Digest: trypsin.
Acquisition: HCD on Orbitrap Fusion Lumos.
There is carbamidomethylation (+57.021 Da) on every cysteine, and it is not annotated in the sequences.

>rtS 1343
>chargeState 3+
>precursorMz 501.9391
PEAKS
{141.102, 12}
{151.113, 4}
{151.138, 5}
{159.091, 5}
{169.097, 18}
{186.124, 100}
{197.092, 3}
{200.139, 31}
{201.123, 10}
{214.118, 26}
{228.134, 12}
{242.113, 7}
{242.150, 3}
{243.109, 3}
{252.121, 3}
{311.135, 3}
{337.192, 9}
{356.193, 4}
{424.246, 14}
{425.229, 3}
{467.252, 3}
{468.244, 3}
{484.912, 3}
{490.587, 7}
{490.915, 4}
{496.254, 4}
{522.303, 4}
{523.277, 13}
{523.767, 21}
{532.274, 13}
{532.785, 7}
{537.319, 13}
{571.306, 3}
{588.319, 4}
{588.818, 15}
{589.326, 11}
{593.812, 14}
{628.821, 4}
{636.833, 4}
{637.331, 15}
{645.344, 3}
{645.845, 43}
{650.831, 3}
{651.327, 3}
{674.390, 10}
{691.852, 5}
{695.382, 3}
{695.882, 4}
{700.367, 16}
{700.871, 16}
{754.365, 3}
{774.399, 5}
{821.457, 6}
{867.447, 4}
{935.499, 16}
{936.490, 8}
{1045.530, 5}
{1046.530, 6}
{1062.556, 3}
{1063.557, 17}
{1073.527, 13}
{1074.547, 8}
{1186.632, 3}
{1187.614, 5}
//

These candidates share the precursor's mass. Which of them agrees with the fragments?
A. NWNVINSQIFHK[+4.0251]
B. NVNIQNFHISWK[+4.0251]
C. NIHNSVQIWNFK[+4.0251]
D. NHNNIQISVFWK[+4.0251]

B - NVNIQNFHISWK[+4.0251]. Counting the matched b and y ions gives 2 for A, 10 for B, 3 for C and 2 for D.

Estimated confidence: very high, 99%
Fragment assignments: 186.124 -> a_2; 645.845 -> y_10²⁺; 200.139 -> int NI-CO; 214.118 -> b_2; 523.767 -> y_8-NH3²⁺; 1063.557 -> y_8; 935.499 -> y_7; 588.818 -> y_9²⁺; 637.331 -> y_10-NH3²⁺; 424.246 -> y_3; 523.277 -> y_8-H2O²⁺; 228.134 -> int NI; 201.123 -> int IS; 674.390 -> y_5; 821.457 -> y_6; 1046.530 -> y_8-NH3; 151.138 -> y_1; 159.091 -> W immonium; 356.193 -> int NIQ; 636.833 -> y_10-H2O²⁺; 695.882 -> y_11²⁺ M+1; 243.109 -> int QN; 695.382 -> y_11²⁺; 197.092 -> b_2-NH3; 242.150 -> int IQ; 311.135 -> b_3-NH3